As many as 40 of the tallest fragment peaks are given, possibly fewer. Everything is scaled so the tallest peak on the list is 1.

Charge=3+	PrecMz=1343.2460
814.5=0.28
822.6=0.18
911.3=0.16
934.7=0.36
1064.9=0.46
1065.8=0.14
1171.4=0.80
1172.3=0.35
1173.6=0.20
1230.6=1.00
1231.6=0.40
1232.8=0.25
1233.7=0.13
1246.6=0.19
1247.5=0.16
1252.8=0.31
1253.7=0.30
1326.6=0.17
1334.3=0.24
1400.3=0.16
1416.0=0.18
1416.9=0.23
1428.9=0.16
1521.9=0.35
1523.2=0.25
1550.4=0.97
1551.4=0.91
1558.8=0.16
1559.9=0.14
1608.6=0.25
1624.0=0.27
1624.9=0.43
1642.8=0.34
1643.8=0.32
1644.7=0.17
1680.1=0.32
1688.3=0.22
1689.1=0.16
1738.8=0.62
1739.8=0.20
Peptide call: EYMETQM(ox)GPDYYYGRPYPQPAMIGPYVYDMETR
Certainty: 0.50
Other possibilities: EYM(ox)ETQMGPDYYYGRPYPQPAMIGPYVYDMETR (prob. 0.40)
Localization is not certain.
Observed mass: 4026.716 Da
Peak annotations, assuming the first: 1230.6 = y10+, 1550.4 = y26++, 1171.4 = y20++, 1064.9 = y18++, 1231.6 = y10+ isotope, 934.7 = y16++, 1521.9 = y25++, 1642.8 = y14+, 1643.8 = y14+ isotope, 1252.8 = y21++, 814.5 = y6+, 1624.0 = y27++, 1334.3 = y22++ or b22-H2O++, 1173.6 = y9+, 1416.0 = y23++, 1326.6 = y11-NH3+, 911.3 = b7-H2O+

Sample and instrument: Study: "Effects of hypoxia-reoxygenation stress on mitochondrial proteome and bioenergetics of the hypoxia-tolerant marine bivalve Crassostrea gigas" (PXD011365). Sample from Magallana gigas. Experimental condition: material: gill mitochondria; extract: phosphoprotein-enriched mitochondrial proteins. Enzyme: trypsin. Fragment masses are of low resolution, good to about 0.5 m/z.